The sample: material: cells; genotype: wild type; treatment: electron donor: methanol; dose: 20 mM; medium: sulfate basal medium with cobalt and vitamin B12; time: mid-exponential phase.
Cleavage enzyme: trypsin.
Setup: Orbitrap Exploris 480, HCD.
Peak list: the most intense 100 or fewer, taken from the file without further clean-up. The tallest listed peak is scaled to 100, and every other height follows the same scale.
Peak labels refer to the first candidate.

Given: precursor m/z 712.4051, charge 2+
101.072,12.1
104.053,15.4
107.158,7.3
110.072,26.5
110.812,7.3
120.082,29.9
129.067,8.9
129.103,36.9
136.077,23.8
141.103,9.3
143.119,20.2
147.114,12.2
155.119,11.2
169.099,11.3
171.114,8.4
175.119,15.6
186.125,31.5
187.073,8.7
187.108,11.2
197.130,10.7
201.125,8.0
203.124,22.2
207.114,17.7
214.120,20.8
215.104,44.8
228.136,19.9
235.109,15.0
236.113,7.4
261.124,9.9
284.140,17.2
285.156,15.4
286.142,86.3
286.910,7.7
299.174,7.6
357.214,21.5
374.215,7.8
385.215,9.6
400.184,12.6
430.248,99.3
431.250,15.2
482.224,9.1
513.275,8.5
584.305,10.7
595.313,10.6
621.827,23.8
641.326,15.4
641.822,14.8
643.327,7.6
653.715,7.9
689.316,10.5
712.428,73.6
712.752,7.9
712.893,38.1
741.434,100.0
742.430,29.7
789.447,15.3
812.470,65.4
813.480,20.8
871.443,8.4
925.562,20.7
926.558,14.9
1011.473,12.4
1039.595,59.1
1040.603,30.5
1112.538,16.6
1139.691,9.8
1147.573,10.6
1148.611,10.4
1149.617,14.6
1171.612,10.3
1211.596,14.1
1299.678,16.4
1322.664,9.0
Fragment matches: 129.103 (y1-18) | 141.103 (internal AP-28) | 143.119 (internal AV-28) | 147.114 (y1) | 169.099 (internal AP) | 171.114 (internal AV) | 186.125 (internal VN-28) | 187.073 (internal DA) | 187.108 (a2) | 214.120 (internal VN) | 215.104 (b2) | 228.136 (internal NL) | 284.140 (internal PW) | 285.156 (internal AVN) | 286.142 (b3) | 299.174 (internal NLA) | 357.214 (a4) | 385.215 (b4) | 400.184 (internal DAVN) | 430.248 (y3) | 431.250 (y3 M+1) | 482.224 (b5-17) | 595.313 (b6-17) | 741.434 (y6) | 812.470 (y7) | 813.480 (y7 M+1) | 925.562 (y8) | 926.558 (y8 M+1) | 1039.595 (y9) | 1040.603 (y9 M+1)
Best hit: VDAVNLAPTLPWK
Estimated confidence: secure
Molecular formula: C67H106N16O18
Error: +6.0 ppm
Backbone bonds with an ion: 8 of 12
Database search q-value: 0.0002
Observed mass: 1422.796 Da